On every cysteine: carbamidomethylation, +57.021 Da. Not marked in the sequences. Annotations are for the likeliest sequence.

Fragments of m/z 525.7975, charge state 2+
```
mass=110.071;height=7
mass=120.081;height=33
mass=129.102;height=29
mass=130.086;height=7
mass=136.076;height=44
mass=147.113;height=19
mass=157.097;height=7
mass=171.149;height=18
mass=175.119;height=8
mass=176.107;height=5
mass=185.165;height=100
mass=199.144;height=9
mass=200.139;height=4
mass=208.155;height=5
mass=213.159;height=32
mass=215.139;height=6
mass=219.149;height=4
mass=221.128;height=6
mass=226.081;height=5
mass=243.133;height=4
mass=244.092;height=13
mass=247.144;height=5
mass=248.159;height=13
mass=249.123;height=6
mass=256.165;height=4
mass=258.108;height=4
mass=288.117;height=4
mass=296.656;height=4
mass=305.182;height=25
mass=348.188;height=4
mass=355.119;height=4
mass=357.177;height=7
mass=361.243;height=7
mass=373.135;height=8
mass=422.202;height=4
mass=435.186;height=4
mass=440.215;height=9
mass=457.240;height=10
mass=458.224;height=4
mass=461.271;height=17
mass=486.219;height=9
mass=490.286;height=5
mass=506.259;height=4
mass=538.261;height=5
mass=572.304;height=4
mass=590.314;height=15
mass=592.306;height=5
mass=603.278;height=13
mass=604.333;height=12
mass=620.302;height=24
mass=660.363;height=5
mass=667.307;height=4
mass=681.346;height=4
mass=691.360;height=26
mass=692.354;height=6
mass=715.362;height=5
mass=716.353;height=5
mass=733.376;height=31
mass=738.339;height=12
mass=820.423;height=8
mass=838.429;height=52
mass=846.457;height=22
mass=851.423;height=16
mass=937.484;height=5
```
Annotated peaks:
147.11  y1
305.18  y3
691.36  y7
838.43  y8
213.16  b2
461.27  b4
590.31  b5
129.10  y1-H2O
130.09  y1-NH3
200.14  y2-H2O
820.42  y8-H2O
572.30  b5-H2O
185.17  a2
157.10  int. GV
219.15  int. VF-CO
221.13  int. FT-CO
247.14  int. VF
249.12  int. FT
288.12  int. TEG
435.19  int. FTEG
120.08  immonium F
Sequence: LVFTEGVSAK
Conf.: 99%
PTMs: none; Formula: C48H79N11O15; Theoretical neutral mass: 1049.5757 Da; Error: +4.5 ppm; Precursor neutral mass: 1049.580 Da

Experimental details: Enzyme: trypsin. The fragmentation method was HCD, and the measurements were made on Q Exactive.